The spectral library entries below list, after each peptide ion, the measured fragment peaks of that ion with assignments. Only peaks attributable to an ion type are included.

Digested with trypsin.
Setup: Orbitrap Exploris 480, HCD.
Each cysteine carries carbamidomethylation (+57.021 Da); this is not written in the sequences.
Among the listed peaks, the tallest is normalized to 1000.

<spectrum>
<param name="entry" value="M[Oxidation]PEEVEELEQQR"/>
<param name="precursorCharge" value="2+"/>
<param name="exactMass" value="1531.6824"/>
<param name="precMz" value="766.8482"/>
<x>175.119 181.097 217.100 245.095 310.139 374.138 431.236 439.182 503.180 560.278 602.248 673.362 693.330 734.848 757.837 802.405 913.436 931.447 1030.516 1159.558 1288.601 1385.654</x>
<y>214 267 109 280 123 227 197 111 232 313 132 333 186 894 322 434 106 1000 609 548 300 141</y>
<label>"y1" "b2-CH4SO" "a2" "b2" "b3-CH4SO" "b3" "y3" "b4-CH4SO" "b4" "y4" "b5" "y5" "y11 2+" "p-CH4SO 2+" "p-H2O 2+" "y6" "y7-H2O" "y7" "y8" "y9" "y10" "y11"</label>
</spectrum>
Probability correct: 0.99

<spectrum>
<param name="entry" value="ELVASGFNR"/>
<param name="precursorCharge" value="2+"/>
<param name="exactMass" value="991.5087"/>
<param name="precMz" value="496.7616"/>
<x>175.119 215.139 225.124 243.134 324.193 493.252 580.284 651.321 750.389</x>
<y>168 645 103 391 191 273 645 1000 600</y>
<label>"y1" "a2" "b2-H2O" "b2" "b3-H2O" "y4" "y5" "y6" "y7"</label>
</spectrum>
Probability correct: 0.99

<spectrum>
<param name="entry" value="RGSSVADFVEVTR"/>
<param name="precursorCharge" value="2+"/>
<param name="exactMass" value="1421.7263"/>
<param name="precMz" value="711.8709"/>
<x>102.055 120.081 157.108 175.119 187.108 201.124 259.140 375.235 460.236 673.327 702.865 703.358 750.415 820.395 891.467 919.463 936.487 1048.505 1147.575 1248.620 1266.632</x>
<y>53 110 93 343 68 54 117 197 67 606 269 1000 512 103 74 118 50 292 76 119 127</y>
<label>"immonium E" "immonium F" "y1-H2O" "y1" "internal SV" "internal VT" "y2-NH3" "y3" "b9 2+" "b7" "p-H2O 2+" "p-NH3 2+" "y6" "b8" "a9" "b9" "y8" "b10" "b11" "b12" "y12"</label>
</spectrum>
Probability correct: 0.99

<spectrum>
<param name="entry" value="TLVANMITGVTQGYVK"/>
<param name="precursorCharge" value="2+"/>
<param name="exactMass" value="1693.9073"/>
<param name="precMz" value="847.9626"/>
<x>147.113 171.113 185.165 186.087 187.144 213.160 215.139 246.181 285.156 314.207 317.128 385.244 409.245 416.197 466.266 482.260 499.289 577.299 594.325 612.317 613.301 630.328 695.372 726.388 794.438 851.462 952.510 1065.595 1196.634 1310.678 1364.691 1381.714 1480.786</x>
<y>85 39 40 47 576 48 953 66 123 336 72 93 49 74 159 183 58 45 84 81 111 144 269 44 87 446 1000 634 279 345 50 418 93</y>
<label>"y1" "internal VA" "internal LV-CO" "internal AN" "a2" "internal LV" "b2" "y2" "internal VAN" "b3" "internal ANM" "b4" "y3" "internal VANM" "y4" "b5-NH3" "b5" "y5-NH3" "y5" "b6-H2O" "b6-NH3" "b6" "y6" "b7-NH3" "y7" "y8" "y9" "y10" "y11" "y12" "y13-NH3" "y13" "y14"</label>
</spectrum>
Probability correct: 0.99

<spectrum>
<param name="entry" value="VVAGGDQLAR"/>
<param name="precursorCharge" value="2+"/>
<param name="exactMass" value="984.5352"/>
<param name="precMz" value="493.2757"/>
<x>101.071 143.118 171.113 171.149 175.119 199.144 487.299 659.348 716.369 787.405 886.478</x>
<y>67 510 137 634 102 378 94 59 281 1000 63</y>
<label>"immonium Q" "internal VA-CO" "internal VA" "a2" "y1" "b2" "y4" "y6" "y7" "y8" "y9"</label>
</spectrum>
Probability correct: 0.99

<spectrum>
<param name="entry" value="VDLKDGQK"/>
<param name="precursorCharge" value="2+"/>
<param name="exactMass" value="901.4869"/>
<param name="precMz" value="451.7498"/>
<x>129.102 130.086 147.113 215.103 332.193 344.703 402.215 447.220 688.400 803.429</x>
<y>1000 225 414 228 187 386 316 290 201 188</y>
<label>"y1-H2O" "y1-NH3" "y1" "b2" "y3" "y6 2+" "y7 2+" "y4" "y6" "y7"</label>
</spectrum>
Probability correct: 0.98